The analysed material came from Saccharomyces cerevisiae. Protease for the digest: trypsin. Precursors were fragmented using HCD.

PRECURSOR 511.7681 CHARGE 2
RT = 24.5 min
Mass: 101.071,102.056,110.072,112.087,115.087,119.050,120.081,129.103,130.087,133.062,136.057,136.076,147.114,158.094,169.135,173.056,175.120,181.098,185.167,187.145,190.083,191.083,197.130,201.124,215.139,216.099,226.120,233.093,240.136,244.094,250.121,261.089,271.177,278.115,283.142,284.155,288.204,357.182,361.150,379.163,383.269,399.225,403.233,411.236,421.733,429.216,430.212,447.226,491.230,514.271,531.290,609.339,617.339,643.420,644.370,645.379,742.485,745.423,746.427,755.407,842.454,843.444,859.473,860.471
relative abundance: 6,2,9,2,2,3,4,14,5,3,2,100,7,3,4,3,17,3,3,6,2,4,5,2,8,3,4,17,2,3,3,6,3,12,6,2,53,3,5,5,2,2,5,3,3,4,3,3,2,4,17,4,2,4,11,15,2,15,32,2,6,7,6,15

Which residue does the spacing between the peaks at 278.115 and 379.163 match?
Gap: 101.048 | Match: threonine (T) | Residue mass: 101.048

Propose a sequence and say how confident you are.
YNTIQDIR
How sure: very strong, 99%
Next best: n/a

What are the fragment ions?
175.120  y1 +R
288.204  y2 +I
403.233  y3 +D
531.290  y4 +Q
644.370  y5 +I
745.423  y6 +T
859.473  y7 +N
278.115  b2 +YN
379.163  b3 +T
158.094  y1-NH3
271.177  y2-NH3
261.089  b2-NH3
361.150  b3-H2O
250.121  a2
187.145  int(TI-CO)
197.130  int(TI-H2O)
215.139  int(TI)
216.099  int(NT)
244.094  int(QD)
101.071  imm. Q
112.087  imm. R-NH3
136.076  imm. Y

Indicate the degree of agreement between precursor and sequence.
Error +2.3 ppm vs. calculated m/z 511.7669.

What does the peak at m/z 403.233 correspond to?
At m/z 403.233: y3, corresponding to the last 3 residues (DIR), charge 1+.

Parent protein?
3-methyl-2-oxobutanoate hydroxymethyltransferase (ECM31, P38122), residues 25 to 32.